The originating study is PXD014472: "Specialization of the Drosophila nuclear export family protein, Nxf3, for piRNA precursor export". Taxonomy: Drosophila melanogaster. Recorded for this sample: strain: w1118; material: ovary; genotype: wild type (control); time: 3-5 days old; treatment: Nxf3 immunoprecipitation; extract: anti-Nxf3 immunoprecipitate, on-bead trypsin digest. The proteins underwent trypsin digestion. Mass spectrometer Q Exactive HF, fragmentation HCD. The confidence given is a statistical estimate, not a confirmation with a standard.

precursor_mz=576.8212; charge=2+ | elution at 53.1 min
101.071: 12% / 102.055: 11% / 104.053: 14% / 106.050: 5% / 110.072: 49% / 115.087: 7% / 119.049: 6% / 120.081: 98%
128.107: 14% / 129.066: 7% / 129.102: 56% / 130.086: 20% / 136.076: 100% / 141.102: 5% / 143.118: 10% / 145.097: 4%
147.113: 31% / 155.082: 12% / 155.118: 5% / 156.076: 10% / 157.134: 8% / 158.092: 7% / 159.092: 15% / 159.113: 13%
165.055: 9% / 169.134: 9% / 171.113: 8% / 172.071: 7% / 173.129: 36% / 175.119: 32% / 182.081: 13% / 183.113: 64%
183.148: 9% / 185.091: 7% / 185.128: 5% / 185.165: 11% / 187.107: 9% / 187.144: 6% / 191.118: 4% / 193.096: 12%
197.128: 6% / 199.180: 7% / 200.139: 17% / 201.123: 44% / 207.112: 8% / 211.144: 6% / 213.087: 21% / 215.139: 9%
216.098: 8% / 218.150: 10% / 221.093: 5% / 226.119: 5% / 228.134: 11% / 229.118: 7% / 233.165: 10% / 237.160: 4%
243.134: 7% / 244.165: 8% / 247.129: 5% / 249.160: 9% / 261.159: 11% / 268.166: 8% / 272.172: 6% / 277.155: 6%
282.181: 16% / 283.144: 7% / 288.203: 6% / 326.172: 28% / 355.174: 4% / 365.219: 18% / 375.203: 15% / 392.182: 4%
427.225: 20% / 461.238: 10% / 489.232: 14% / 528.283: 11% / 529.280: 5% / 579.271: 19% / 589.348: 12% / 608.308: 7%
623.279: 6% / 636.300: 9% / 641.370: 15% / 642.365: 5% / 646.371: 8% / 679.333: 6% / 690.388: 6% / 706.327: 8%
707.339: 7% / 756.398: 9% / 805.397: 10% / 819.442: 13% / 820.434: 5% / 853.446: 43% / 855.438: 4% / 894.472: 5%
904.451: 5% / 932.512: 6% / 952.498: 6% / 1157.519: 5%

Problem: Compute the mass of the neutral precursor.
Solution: 1151.628 Da, obtained as 2 × (m/z − 1.00728).

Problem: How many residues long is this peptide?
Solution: Number of residues: 10.

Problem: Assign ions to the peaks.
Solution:
y1 147.113
y2 218.150
y3 365.219
y4 528.283
y5 641.370
y6 756.398
y7 853.446
y7^2 427.225
b2 201.123
y1-H2O 129.102
y1-NH3 130.086
y2-H2O 200.139
b2-H2O 183.113
b3-H2O 282.181
a2 173.129
int PDL 326.172
int DLY 392.182
int PDLY 489.232
int PDLYF 636.300
int PDLYFA 707.339
F immonium 120.081
Y immonium 136.076

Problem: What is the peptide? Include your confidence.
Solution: VTVPDLYFAK
Assignment confidence: firm

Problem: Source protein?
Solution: Meiosis regulator and mRNA stability factor 1, isoform D (Marf1, Q7KWG9), residues 300 to 309.

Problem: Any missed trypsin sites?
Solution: No.

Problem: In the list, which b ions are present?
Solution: b2.

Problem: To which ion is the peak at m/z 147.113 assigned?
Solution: Identity of m/z 147.113: y1 - the last residue (K), charge 1+.